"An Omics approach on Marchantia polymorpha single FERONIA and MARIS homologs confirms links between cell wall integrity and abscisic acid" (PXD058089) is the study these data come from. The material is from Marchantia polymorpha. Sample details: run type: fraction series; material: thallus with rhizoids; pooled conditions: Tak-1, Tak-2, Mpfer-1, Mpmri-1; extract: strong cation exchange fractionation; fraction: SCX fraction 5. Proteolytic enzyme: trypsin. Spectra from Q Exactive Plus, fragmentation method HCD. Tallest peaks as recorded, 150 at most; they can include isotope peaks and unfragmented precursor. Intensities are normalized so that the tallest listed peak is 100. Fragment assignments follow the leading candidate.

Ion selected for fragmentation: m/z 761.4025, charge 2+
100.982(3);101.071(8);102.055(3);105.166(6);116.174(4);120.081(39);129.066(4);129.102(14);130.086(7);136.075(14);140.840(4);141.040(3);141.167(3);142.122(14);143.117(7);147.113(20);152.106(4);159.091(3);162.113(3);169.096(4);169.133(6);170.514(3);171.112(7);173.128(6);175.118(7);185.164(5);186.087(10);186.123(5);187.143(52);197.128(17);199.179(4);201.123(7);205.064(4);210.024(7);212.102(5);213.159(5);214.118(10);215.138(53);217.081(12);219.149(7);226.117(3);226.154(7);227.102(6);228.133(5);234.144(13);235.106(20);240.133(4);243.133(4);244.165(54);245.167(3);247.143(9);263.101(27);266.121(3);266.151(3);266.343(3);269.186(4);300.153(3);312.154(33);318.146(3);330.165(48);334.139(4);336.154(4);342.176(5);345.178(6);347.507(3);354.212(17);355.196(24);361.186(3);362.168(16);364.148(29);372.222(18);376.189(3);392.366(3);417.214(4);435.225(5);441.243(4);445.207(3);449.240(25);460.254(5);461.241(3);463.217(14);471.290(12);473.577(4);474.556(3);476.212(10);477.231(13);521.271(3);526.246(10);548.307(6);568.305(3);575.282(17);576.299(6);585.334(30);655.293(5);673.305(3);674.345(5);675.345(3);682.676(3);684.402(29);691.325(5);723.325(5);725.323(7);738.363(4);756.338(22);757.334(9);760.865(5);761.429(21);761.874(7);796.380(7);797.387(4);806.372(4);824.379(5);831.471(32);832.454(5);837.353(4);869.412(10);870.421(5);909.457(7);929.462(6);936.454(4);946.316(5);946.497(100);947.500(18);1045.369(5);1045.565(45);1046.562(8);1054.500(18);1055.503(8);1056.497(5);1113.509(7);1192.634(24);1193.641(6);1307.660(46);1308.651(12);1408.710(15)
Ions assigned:
* 101.071 = immonium Q
* 120.081 = immonium F
* 129.102 = y1-H2O
* 130.086 = y1-NH3
* 147.113 = y1
* 186.123 = int VN-CO
* 187.143 = a2
* 197.128 = b2-H2O
* 214.118 = int VN
* 215.138 = b2
* 217.081 = int TD
* 219.149 = int FV-CO
* 226.117 = int QP
* 226.154 = y2-H2O
* 228.133 = int VQ
* 235.106 = int DF-CO
* 244.165 = y2
* 245.167 = y2 iso1
* 247.143 = int FV
* 263.101 = int DF
* 312.154 = b3-H2O
* 330.165 = b3
* 342.176 = int NVQ
* 354.212 = y3-H2O
* 355.196 = y3-NH3
* 361.186 = int FVN
* 362.168 = int DFV
* 364.148 = int TDF
* 372.222 = y3
* 441.243 = int VNVQ
* 449.240 = a4
* 460.254 = int FVNV
* 461.241 = int VDFV
* 463.217 = int TDFV
* 471.290 = y4
* 476.212 = int DFVN
* 477.231 = b4
* 548.307 = a5
* 568.305 = y5-NH3
* 576.299 = b5
* 585.334 = y5
* 684.402 = y6
* 691.325 = b6
* 831.471 = y7
* 929.462 = y8-NH3
* 946.497 = y8
* 947.500 = y8 iso1
* 1045.565 = y9
* 1046.562 = y9 iso1
* 1192.634 = y10
* 1193.641 = y10 iso1
* 1307.660 = y11
* 1408.710 = y12
Likeliest peptide: ITDFVDFVNVQPK
Estimated probability: 99%
Theoretical neutral mass: 1520.7875 Da | Bonds covered: 12 of 12 | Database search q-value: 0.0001 | Source protein: FPL domain-containing protein (Mp_3g05320, A0AAF6AXN0) | Residues: 521-533 | Order not fixed by the main ion series: none